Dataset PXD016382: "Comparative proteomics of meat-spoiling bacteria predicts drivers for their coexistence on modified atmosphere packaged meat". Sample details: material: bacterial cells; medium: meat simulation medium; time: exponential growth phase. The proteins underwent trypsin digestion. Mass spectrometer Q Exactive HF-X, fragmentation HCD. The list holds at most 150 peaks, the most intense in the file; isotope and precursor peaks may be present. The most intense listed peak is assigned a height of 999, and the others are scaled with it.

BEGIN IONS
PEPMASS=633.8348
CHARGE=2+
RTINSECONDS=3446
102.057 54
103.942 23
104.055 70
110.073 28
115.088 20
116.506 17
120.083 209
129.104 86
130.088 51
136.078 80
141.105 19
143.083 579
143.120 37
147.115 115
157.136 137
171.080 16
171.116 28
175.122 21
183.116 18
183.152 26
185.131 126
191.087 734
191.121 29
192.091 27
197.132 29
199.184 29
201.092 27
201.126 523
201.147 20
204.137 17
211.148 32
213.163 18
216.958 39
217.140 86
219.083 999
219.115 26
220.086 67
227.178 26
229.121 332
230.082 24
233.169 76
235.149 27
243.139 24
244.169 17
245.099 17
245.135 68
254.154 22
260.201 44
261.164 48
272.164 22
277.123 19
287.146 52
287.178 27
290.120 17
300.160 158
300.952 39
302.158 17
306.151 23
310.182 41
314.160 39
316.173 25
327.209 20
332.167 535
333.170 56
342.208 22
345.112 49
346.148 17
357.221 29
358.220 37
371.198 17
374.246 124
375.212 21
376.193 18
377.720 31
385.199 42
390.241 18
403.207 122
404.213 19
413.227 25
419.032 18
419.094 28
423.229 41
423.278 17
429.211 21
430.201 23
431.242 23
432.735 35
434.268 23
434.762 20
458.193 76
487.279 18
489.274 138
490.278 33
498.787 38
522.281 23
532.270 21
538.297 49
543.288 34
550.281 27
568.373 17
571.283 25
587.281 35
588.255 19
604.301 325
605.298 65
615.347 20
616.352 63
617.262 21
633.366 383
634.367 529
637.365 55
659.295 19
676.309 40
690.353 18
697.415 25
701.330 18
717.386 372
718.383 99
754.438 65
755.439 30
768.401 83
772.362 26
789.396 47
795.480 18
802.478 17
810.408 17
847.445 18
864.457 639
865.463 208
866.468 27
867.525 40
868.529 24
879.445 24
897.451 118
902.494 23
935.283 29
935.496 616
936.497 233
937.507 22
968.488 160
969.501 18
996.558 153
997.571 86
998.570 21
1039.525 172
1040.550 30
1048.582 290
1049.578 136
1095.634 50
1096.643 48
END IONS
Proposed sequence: SMLAFIDDNIK [0.99]
PTMs: none
Explained intensity: 56%
Protein match: AIPR family protein (MX635_10180, A0AAW8RAR8)
Protein positions: 639-649
Order not shown by the fragments: S1-M2
Peak identities:
- 219.083: b2
- 191.087: a2
- 864.457: y7
- 935.496: y8
- 332.167: b3
- 717.386: y6
- 604.301: y5
- 1048.582: y9
- 936.497: y8 iso1
- 120.083: immonium F
- 865.463: y7 iso1
- 489.274: y4
- 157.136: internal LA-CO
- 1049.578: y9 iso1
- 185.131: internal LA
- 374.246: y3
- 403.207: b4
- 147.115: y1
- 129.104: y1-H2O
- 217.140: internal ML-CO
- 233.169: internal FI-CO
- 458.193: internal IDDN
- 104.055: immonium M
- 245.135: internal ML
- 220.086: b2 iso1
- 333.170: b3 iso1
- 130.088: y1-NH3
- 345.112: internal DDN
- 261.164: internal FI
- 260.201: y2
- 385.199: b4-H2O
- 314.160: b3-H2O
- 587.281: y5-NH3
- 432.735: y7++
- 490.278: y4 iso1
- 357.221: y3-NH3
- 191.121: internal AF-CO
- 550.281: b5
- 192.091: a2 iso1
- 866.468: y7 iso2
- 219.115: internal AF
- 316.173: internal MLA
- 230.082: internal DN
- 522.281: a5
- 937.507: y8 iso2
- 375.212: a4
- 532.270: b5-H2O
- 404.213: b4 iso1
- 376.193: internal FID
Probably co-isolated: DLAAEMVDLYK, 2+, precursor 634.32. Ions: b2 229.121, b3 300.160, y2 310.182, b4 371.198, y4 538.297, y5 637.365, y6 768.401, y7 897.451, y8 968.488, y9 1039.525